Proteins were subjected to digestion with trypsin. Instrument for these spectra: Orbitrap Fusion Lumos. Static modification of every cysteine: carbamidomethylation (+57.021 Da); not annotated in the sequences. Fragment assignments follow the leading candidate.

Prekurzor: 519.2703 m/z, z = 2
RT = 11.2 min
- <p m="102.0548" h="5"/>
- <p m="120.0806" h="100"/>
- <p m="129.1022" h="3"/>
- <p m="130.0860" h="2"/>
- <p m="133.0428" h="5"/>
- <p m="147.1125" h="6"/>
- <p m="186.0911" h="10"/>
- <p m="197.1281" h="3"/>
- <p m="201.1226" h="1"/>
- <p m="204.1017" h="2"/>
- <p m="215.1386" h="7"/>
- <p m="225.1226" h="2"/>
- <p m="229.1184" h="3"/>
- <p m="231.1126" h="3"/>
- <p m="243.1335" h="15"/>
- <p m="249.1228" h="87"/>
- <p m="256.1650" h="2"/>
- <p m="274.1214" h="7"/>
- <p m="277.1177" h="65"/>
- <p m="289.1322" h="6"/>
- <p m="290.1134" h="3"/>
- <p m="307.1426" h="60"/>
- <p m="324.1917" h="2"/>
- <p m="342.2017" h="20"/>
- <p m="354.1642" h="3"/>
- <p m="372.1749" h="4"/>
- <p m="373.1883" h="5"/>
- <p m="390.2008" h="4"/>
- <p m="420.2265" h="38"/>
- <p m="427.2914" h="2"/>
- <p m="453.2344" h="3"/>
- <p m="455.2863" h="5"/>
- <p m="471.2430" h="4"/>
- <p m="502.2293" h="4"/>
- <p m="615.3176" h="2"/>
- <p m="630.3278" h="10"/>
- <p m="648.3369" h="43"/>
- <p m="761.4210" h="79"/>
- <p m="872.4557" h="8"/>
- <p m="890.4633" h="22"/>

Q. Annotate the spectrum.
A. {"y1": 147.1125, "y2": 307.1426, "y3": 420.2265, "y5": 648.3369, "y6": 761.4210, "y7": 890.4633, "b2": 277.1177, "b3": 390.2008, "y1-H2O": 129.1022, "y1-NH3": 130.0860, "y2-H2O": 289.1322, "y2-NH3": 290.1134, "y5-H2O": 630.3278, "y7-H2O": 872.4557, "a2": 249.1228, "EV-CO internal": 201.1226, "EI-CO internal": 215.1386, "EI-H2O internal": 225.1226, "EV internal": 229.1184, "EI internal": 243.1335, "LC internal": 274.1214, "IEV-H2O internal": 324.1917, "IEV internal": 342.2017, "EIE-H2O internal": 354.1642, "EIE internal": 372.1749, "VLC internal": 373.1883, "IEVL internal": 455.2863, "EIEV internal": 471.2430, "EVLC internal": 502.2293, "immonium E": 102.0548, "immonium F": 120.0806, "immonium C(cam)": 133.0428}

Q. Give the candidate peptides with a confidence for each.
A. FEIEVLCK
Probability correct: 99%